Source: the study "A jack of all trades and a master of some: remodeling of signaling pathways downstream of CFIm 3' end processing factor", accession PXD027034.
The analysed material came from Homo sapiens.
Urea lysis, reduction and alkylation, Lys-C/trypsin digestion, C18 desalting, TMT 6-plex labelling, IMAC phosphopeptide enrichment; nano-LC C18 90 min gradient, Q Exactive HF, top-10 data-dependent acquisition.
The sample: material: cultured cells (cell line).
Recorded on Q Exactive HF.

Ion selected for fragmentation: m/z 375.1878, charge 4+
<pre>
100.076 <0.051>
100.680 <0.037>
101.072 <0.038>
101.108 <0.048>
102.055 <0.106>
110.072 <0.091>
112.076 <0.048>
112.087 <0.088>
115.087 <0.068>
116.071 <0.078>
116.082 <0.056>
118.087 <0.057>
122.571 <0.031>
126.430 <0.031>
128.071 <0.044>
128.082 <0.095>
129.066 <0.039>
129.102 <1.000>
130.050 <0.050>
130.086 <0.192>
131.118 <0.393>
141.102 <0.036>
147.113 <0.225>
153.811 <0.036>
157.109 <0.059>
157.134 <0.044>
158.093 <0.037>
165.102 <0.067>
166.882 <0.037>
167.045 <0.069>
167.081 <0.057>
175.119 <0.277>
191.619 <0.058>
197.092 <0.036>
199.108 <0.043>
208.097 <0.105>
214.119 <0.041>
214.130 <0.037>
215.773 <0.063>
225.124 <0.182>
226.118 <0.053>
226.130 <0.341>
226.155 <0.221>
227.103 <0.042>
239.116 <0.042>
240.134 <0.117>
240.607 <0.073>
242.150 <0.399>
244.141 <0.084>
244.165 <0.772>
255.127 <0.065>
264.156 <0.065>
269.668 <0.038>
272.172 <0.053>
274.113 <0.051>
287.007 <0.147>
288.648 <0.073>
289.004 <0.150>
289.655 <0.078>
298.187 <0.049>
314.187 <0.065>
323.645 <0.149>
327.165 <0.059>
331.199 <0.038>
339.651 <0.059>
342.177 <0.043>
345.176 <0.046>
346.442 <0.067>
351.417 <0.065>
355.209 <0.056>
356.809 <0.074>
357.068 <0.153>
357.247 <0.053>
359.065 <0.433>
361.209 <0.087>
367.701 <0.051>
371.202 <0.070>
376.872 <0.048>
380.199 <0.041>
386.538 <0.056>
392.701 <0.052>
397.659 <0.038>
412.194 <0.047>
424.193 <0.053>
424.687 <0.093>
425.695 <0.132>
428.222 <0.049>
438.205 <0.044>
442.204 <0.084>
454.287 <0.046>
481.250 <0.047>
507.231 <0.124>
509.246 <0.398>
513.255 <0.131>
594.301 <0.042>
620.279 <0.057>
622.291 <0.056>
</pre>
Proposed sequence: no peptide assigned
Precursor neutral mass: 1496.722 Da